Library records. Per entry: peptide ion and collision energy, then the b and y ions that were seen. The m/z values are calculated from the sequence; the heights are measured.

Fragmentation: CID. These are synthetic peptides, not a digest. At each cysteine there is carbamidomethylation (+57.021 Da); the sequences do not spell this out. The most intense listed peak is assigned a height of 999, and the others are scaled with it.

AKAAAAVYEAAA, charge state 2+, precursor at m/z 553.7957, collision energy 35
161.092 30 y2
200.139 30 b2
232.129 30 y3
242.648 30 b6^2
271.176 20 b3
342.214 80 b4
361.172 60 y4
373.713 20 b8^2
413.251 210 b5
438.235 130 b9^2
473.753 430 b10^2
484.288 270 b6
509.272 999 b11^2
518.277 80 y11^2
524.235 579 y5
583.356 609 b7
623.304 150 y6
694.341 80 y7
746.420 130 b8
765.378 50 y8
836.415 20 y9
875.462 180 b9
907.452 30 y10
946.499 430 b10
1017.536 30 b11

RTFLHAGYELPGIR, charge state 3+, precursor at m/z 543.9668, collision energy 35
175.119 30 y1
221.642 30 y4^2
258.156 20 b2
328.187 759 b5^2
342.706 10 y6^2
345.224 40 y3
363.706 330 b6^2
392.217 470 b7^2
405.224 30 b3
424.237 40 y7^2
442.277 619 y4
473.748 190 b8^2
488.267 60 y9^2
518.309 460 b4
538.270 999 b9^2
555.361 270 y5
556.796 100 y10^2
594.812 240 b10^2
613.338 20 y11^2
643.338 40 b11^2
655.367 300 b5
671.849 40 b12^2
684.404 330 y6
686.872 40 y12^2
726.405 40 b6
728.391 30 b13^2
737.396 30 y13^2
783.426 40 b7
847.467 160 y7
904.489 400 y8
975.526 240 y9
1075.532 20 b9
1188.616 10 b10

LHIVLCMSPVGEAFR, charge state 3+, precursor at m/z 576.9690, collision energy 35
175.119 40 y1
197.116 20 y3^2
251.150 60 b2
261.637 10 y4^2
322.187 40 y2
364.234 30 b3
368.712 40 b6^2
388.208 999 y7^2
393.224 120 y3
431.725 270 y8^2
434.233 160 b7^2
463.303 140 b4
477.749 699 b8^2
497.245 50 y9^2
522.267 70 y4
526.275 140 b9^2
579.289 10 y5
604.320 70 b11^2
633.802 50 y11^2
668.841 140 b12^2
678.357 90 y6
683.336 30 y12^2
704.360 50 b13^2
736.417 120 b6
739.878 20 y13^2
775.410 849 y7
777.894 90 b14^2
808.408 20 y14^2
862.442 120 y8
867.458 120 b7
954.490 340 b8
993.482 20 y9

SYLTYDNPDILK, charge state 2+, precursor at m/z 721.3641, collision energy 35
251.103 263 b2
260.197 105 y2
364.187 221 b3
373.281 32 y3
465.234 252 b4
488.308 21 y4
489.251 21 y8^2
539.774 21 y9^2
585.361 337 y5
596.316 694 y10^2
628.298 116 b5
677.848 21 y11^2
699.404 347 y6
743.325 95 b6
814.430 789 y7
857.368 74 b7
977.494 873 y8
1069.447 32 b9
1078.542 999 y9
1182.531 147 b10
1191.626 305 y10
1295.615 95 b11

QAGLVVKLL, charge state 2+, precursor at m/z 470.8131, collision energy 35
200.103 102 b2
245.186 245 y2
257.124 41 b3
286.213 41 y5^2
342.755 102 y6^2
348.724 20 b7^2
370.208 204 b4
371.265 82 y7^2
373.281 652 y3
405.266 408 b8^2
406.784 82 y8^2
568.345 122 b6
571.418 999 y5
684.502 61 y6
696.440 204 b7
741.523 265 y7
809.524 143 b8
812.560 61 y8

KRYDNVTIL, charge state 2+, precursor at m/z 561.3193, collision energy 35
245.186 70 y2
285.203 20 b2
346.234 30 y3
388.706 60 b6^2
439.230 200 b7^2
445.302 90 y4
448.267 20 b3
495.772 999 b8^2
677.337 50 b5
776.405 210 b6
877.453 140 b7
990.537 30 b8
993.536 10 y8

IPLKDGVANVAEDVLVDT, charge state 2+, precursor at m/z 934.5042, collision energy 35
447.245 30 y4
452.323 20 b4
504.298 20 b10^2
539.816 20 b11^2
546.313 20 y5
567.350 50 b5
604.338 20 b12^2
624.372 30 b6
661.340 80 y6
711.385 220 b14^2
723.440 160 b7
767.927 300 b15^2
772.894 70 y15^2
790.383 40 y7
794.477 130 b8
817.462 470 b16^2
829.436 30 y16^2
861.420 120 y8
874.975 999 b17^2
877.962 230 y17^2
908.520 90 b9
1007.588 260 b10
1074.531 30 y10
1078.625 100 b11
1145.568 30 y11
1207.668 130 b12
1301.658 30 y13
1322.695 110 b13
1421.763 220 b14
1534.848 80 b15
1544.780 40 y15

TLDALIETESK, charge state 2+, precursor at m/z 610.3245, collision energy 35
215.139 160 b2
234.145 60 y2
330.166 140 b3
363.187 60 y3
401.203 150 b4
445.745 20 y8^2
464.235 260 y4
503.259 20 y9^2
514.287 300 b5
559.801 40 y10^2
593.278 649 y5
627.371 160 b6
706.362 839 y6
756.414 210 b7
819.446 300 y7
857.461 60 b8
890.483 200 y8
986.504 70 b9
1005.510 999 y9
1073.536 50 b10

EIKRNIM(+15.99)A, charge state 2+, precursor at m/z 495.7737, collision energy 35
237.090 60 y2
243.134 10 b2
350.174 10 y3
374.710 70 y6^2
431.252 310 y7^2
451.250 150 b7^2
464.217 999 y4
620.318 50 y5
641.373 10 b5
748.413 50 y6
754.457 50 b6

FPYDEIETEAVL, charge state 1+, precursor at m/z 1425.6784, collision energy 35
523.219 30 b4
652.261 40 b5
765.345 70 b6
894.388 100 b7
995.436 50 b8
1124.478 230 b9
1181.557 30 y10
1195.515 400 b10
1278.610 10 y11
1294.584 999 b11